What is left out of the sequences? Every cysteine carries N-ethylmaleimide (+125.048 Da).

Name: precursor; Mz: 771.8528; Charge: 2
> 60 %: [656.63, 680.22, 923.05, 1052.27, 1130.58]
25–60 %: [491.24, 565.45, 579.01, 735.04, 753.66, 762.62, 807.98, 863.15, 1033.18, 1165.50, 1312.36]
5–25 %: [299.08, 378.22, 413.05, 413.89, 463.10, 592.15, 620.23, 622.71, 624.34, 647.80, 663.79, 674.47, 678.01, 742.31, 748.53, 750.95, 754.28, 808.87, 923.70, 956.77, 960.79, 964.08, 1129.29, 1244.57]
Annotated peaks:
y5: 579.01
y6: 680.22
y7: 750.95
y8: 807.98
y9: 923.05
y10: 1052.27
y11: 1165.50
y12: 1312.36
y12^2: 656.63
b3: 378.22
b4: 491.24
b5: 620.23
b6: 735.04
b8: 863.15
b9: 964.08
y12-H2O^2: 647.80
b10-H2O: 1033.18
a4: 463.10
a5: 592.15
parent-H2O^2: 762.62
y8+i: 808.87
Interpretation: MVFIEDGATSTDEK
P(correct): 99%
Theoretical neutral mass: 1541.6919 Da; Mass error: -0.6 ppm; Neutral mass: 1541.691 Da

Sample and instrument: Proteins were subjected to digestion with trypsin. Acquisition: CID on Orbitrap Fusion Lumos. Fragments were measured at unit resolution, so match them within 0.5 m/z.